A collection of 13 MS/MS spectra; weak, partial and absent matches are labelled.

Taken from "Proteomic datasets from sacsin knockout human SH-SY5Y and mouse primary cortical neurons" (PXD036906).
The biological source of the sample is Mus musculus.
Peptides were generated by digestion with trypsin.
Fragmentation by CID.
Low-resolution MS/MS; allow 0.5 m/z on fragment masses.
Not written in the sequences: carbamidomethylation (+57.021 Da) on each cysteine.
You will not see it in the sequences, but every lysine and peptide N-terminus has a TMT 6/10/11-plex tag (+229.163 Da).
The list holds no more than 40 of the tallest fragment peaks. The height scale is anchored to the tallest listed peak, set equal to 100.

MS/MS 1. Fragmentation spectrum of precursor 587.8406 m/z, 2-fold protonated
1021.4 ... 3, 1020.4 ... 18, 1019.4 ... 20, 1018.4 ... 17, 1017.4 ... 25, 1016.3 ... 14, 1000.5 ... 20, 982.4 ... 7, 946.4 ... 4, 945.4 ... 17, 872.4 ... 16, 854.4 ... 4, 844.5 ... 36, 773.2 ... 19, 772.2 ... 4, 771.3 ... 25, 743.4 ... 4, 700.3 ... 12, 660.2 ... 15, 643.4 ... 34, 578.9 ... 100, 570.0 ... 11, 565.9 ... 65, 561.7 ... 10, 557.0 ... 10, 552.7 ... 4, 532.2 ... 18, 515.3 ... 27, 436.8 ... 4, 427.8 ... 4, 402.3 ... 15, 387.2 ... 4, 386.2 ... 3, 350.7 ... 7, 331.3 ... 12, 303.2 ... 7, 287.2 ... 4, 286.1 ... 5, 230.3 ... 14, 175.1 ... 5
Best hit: TALQGATQR (confident, 99%)
Annotated peaks: y1 (175.1), y2-NH3 (286.1), b1 (331.3), y3-H2O (386.2), b2 (402.3), b3 (515.3), y5 (532.2), parent-H2O++ (578.9), b4 (643.4), y6 (660.2), b5 (700.3), a6 (743.4), b6 (771.3), b6 isotope (772.2), y7 (773.2), y8 (844.5), b7-H2O (854.4), b7 (872.4), b8-H2O (982.4), b8 (1000.5)

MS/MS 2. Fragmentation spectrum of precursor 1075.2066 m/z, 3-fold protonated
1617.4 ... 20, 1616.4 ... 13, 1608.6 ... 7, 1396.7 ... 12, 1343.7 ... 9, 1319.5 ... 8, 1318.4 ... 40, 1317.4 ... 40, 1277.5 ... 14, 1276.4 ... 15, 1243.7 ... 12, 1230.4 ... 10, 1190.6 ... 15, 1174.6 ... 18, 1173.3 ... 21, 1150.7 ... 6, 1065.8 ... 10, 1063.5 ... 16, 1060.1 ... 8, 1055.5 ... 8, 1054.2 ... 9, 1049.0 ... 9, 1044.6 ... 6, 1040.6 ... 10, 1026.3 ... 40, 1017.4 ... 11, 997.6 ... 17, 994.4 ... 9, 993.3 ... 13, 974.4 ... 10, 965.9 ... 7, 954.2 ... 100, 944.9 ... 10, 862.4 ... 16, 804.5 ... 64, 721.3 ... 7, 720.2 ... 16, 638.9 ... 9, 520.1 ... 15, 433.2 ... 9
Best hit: LEGDAEESLGSPSDPSFSPVSWSISGK (fairly confident, 90%)
Annotated peaks: y2 (433.2), y3 (520.1), y10++ (638.9), y5 (720.2), y5 isotope (721.3), y13++ (804.5), y16-H2O++ (944.9), y16++ (954.2), b17++ (974.4), y7 (993.3), y7 isotope (994.4), y17++ (997.6), y18++ (1026.3), b8 (1060.1), b9 (1173.3), y21++ (1190.6), b10 (1230.4), y10 (1276.4), y10 isotope (1277.5), b11 (1317.4), b11 isotope (1318.4), b14 (1616.4)

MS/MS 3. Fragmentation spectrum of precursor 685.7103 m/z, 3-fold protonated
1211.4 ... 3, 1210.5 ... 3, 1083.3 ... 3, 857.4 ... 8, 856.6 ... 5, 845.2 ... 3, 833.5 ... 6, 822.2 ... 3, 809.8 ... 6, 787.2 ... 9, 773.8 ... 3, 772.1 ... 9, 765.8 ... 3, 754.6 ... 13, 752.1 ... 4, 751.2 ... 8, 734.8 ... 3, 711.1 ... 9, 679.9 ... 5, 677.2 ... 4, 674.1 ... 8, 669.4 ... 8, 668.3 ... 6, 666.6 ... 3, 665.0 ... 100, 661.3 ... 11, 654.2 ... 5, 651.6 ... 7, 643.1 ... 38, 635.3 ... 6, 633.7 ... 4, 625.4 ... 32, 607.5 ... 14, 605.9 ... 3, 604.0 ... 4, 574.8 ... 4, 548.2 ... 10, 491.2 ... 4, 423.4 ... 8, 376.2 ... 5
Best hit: SFLFSLDGNPLSGDK (fairly confident, 90%)
Annotated peaks: y1 (376.2), y6++ (423.4), y2 (491.2), y3 (548.2), b9++ (605.9), y4 (635.3), b10++ (654.2), y11++ (666.6), parent-H2O+++ (679.9), b11++ (711.1), b12++ (754.6), b13-H2O++ (773.8), y13-H2O++ (787.2), b9 (1210.5)

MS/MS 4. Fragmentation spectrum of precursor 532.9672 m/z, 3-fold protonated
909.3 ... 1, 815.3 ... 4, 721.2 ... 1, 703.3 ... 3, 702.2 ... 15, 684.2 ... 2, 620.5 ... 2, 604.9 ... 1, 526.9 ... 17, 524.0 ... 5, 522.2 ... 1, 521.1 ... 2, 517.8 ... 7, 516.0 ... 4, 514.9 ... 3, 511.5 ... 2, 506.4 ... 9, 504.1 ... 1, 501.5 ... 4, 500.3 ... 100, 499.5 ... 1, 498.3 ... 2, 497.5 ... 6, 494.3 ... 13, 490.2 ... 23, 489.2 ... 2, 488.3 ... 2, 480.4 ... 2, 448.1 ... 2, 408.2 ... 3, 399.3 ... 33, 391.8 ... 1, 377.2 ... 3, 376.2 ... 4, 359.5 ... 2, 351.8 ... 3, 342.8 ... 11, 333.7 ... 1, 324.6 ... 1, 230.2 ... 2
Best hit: RQS(+79.97)TLPTQK (tentative, 60%); else RQST(+79.97)LPTQK (doubtful, 35%)
These differ only in where the modification sits.
Annotated peaks (first sequence): b4-H3PO4++ or y4-H2O++ (342.8), y4++ (351.8), y1 (376.2), b5-H3PO4++ (399.3), y5++ (408.2), parent-H3PO4+++ (500.3), parent-H2O+++ (526.9), y4 (702.2), y4 isotope (703.3), y5 (815.3)

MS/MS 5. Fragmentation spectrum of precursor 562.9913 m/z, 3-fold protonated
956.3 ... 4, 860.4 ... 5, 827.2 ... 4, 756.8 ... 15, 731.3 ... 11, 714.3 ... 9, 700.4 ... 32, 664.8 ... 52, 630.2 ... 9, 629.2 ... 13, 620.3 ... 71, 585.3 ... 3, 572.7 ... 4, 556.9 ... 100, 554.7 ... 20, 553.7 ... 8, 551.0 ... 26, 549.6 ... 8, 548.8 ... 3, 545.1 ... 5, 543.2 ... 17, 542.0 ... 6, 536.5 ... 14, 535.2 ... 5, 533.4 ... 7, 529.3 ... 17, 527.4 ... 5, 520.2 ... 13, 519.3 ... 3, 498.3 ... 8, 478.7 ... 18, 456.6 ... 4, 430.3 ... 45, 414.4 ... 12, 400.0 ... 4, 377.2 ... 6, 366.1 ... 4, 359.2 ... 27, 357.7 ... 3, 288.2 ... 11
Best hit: QVQELETSLAALR (confident, 99%)
Annotated peaks: y2 (288.2), y3 (359.2), y7++ (366.1), b5++ (414.4), y4 (430.3), b7-H2O++ (520.2), b7++ (529.3), y5 (543.2), parent-H2O+++ (556.9), b8++ (572.7), b3 (585.3), b9-H2O++ (620.3), b9++ (629.2), b10++ (664.8), b11++ (700.4), b4 (714.3), y7 (731.3), b12++ (756.8), b5 (827.2), y8 (860.4)

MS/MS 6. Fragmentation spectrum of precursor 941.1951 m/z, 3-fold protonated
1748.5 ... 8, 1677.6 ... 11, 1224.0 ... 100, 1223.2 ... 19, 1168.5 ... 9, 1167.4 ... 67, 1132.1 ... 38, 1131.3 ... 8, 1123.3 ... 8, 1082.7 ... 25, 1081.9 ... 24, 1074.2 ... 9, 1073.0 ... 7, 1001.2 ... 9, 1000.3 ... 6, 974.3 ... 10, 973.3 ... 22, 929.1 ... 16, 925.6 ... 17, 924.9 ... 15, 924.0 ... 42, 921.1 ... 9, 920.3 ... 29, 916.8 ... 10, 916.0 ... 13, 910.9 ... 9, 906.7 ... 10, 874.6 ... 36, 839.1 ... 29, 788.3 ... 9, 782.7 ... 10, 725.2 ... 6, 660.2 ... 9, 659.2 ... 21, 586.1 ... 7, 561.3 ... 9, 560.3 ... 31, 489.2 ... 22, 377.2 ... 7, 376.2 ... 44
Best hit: IGQGASGTVYTALDIATGQEVAIK (fairly confident, 90%)
Annotated peaks: y1 (376.2), y1 isotope (377.2), y2 (489.2), y3 (560.3), y3 isotope (561.3), y4 (659.2), y4 isotope (660.2), b14++ (782.7), y5 (788.3), b15++ (839.1), b16++ (874.6), b17-H2O++ (916.0), y7 (973.3), y7 isotope (974.3), b9 (1000.3), b20-H2O++ (1073.0), b20++ (1081.9), b21++ (1131.3), b22++ (1167.4), b23++ (1224.0)

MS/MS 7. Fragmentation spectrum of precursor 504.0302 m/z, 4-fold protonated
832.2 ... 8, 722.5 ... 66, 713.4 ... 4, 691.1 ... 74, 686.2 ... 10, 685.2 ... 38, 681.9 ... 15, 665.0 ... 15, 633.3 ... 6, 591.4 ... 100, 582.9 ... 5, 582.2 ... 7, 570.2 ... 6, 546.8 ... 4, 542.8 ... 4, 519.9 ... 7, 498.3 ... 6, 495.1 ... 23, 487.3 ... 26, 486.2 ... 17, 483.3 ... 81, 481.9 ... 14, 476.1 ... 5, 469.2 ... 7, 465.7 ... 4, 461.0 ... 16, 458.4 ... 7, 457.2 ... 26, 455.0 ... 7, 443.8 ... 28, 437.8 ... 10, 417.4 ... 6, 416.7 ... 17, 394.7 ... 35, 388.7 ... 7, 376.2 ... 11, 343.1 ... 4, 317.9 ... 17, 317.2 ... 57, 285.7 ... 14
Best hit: NILDFPQHVSPCK (confident, 99%)
Annotated peaks: b3++ (285.7), y3++ (317.2), y1 (376.2), y8+++ (394.7), b5++ (416.7), y9+++ (443.8), b2 (457.2), y10+++ (481.9), y7++ (542.8), b3 (570.2), y8++ (591.4), y3 (633.3), y9++ (665.0), b10-H2O++ (681.9), b4 (685.2), b4 isotope (686.2), b10++ (691.1), y10++ (722.5), b5 (832.2)

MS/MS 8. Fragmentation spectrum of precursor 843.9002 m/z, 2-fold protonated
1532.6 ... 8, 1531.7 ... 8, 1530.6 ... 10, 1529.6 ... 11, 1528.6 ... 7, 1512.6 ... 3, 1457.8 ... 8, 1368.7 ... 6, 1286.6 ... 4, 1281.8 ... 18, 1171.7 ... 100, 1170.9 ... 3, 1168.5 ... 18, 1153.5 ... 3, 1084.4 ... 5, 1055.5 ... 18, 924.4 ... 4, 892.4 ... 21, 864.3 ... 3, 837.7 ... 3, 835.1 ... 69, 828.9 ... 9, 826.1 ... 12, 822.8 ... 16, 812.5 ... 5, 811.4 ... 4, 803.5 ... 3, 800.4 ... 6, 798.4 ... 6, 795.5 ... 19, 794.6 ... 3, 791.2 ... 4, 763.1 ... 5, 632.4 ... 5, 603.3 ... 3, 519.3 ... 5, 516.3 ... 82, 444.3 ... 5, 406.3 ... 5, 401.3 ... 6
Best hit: GNDSCEYLLSSGR (confident, 99%)
Annotated peaks: b2 (401.3), y4 (406.3), b3 (516.3), y5 (519.3), b4 (603.3), y6 (632.4), y7 (795.5), parent-H2O++ (835.1), b6 (892.4), y8 (924.4), b7 (1055.5), y9 (1084.4), y10-H2O (1153.5), b8 (1168.5), y10 (1171.7), b9 (1281.8), y11 (1286.6), b10 (1368.7), b12 (1512.6)

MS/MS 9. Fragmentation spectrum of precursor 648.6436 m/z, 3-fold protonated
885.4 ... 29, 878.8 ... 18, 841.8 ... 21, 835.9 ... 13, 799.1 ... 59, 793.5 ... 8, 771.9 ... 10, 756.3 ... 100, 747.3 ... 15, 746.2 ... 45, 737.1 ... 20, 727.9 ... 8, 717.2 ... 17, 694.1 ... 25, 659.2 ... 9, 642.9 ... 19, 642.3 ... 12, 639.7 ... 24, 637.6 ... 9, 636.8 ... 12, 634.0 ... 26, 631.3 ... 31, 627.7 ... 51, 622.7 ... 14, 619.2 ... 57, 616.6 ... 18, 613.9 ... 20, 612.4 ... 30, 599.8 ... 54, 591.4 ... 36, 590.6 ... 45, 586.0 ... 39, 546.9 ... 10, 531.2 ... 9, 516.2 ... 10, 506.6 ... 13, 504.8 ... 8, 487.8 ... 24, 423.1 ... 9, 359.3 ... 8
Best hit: DFCSLCSVSQENLR (fairly confident, 90%)
Annotated peaks: y7++ (423.1), y4 (531.2), y9++ (546.9), b8++ (599.8), parent-H2O+++ (642.9), y5 (659.2), y6 (746.2), y6 isotope (747.3), b11++ (771.9), b13++ (885.4)

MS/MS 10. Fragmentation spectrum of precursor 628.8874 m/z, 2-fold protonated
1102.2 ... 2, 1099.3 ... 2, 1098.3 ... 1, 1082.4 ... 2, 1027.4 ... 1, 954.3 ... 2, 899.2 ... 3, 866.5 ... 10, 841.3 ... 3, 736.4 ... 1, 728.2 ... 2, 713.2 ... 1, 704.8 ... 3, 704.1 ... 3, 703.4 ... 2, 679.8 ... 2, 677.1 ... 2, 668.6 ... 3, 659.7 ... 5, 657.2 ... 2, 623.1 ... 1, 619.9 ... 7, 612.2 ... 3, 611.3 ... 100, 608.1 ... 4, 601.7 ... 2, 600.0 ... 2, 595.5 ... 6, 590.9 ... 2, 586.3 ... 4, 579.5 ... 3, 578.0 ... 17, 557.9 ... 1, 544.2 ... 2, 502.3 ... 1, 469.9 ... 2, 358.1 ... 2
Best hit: QWIALLQR (fairly confident, 90%)
Annotated peaks: b1 (358.1), parent-H2O++ (619.9), b4 (728.2), b5 (841.3), y7 (899.2)

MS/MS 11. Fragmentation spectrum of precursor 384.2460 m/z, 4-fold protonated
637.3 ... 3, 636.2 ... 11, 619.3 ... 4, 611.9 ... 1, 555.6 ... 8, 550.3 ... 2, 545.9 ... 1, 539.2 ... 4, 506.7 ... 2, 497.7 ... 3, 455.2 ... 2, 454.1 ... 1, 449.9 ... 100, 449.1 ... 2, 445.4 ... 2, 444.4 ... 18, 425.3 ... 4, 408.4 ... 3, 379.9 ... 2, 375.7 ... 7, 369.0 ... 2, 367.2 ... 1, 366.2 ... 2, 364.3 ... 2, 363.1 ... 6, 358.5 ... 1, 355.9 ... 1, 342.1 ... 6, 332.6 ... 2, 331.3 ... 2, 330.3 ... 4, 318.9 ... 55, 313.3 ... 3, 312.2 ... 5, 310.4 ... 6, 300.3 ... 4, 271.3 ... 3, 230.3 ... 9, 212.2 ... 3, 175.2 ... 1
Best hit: TLPKPNLHR (confident, 99%)
Annotated peaks: y2 (312.2), y5++ (318.9), y3 (425.3), b2 (444.4), b2 isotope (445.4), b4++ (449.9), y4 (539.2), b6++ (555.6), y5-NH3 (619.3), y5 (636.2), y5 isotope (637.3)

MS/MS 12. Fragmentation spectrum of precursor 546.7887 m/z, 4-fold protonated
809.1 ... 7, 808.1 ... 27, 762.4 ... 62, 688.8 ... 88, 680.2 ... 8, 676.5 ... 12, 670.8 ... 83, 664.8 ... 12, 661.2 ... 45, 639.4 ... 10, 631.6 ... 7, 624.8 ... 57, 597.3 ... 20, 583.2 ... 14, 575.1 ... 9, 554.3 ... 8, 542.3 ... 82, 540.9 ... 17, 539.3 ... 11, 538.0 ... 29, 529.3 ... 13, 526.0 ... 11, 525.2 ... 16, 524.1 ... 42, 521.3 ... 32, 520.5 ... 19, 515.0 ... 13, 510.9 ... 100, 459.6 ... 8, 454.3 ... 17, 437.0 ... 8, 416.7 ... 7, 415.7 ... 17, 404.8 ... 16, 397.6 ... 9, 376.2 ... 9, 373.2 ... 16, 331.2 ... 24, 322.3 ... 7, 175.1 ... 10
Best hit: REAHAILPMQFHSFDR (confident, 99%)
Annotated peaks: y1 (175.1), y5++ (331.2), b8+++ (373.2), b5++ (397.6), y6++ (404.8), y3 (437.0), b6++ (454.3), b7++ (510.9), b2 (515.0), y4 (524.1), y4 isotope (525.2), parent-H2O++++ (542.3), b12+++ (554.3), y9++ or b13+++ (583.2), b9++ (624.8), y10++ (639.4), y5 (661.2), b15+++ (670.8), b10++ (688.8), b11++ (762.4), y6 (808.1), y6 isotope (809.1)

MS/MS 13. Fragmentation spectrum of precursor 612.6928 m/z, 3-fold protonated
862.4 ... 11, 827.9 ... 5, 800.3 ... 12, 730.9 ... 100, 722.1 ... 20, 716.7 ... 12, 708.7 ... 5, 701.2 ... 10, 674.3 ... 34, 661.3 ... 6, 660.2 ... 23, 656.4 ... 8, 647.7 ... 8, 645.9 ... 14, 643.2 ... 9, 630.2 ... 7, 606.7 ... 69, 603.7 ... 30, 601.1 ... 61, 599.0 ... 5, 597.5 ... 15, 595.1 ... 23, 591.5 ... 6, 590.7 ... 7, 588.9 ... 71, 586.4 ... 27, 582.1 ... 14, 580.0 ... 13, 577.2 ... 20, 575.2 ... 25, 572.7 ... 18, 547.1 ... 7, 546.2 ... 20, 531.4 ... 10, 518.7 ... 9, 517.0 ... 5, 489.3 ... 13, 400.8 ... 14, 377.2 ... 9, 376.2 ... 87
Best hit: STVLAVDNFNGIK (confident, 99%)
Annotated peaks: y1 (376.2), y1 isotope (377.2), b6++ (400.8), y2 (489.3), b3 (517.0), y7++ (518.7), y3 (546.2), y3 isotope (547.1), b9++ (588.9), y9++ (603.7), parent-H2O+++ (606.7), b4 (630.2), y4-NH3 (643.2), b10++ (645.9), y4 or y10++ (660.2), b11++ (674.3), b5 (701.2), b12++ (730.9), b6 (800.3)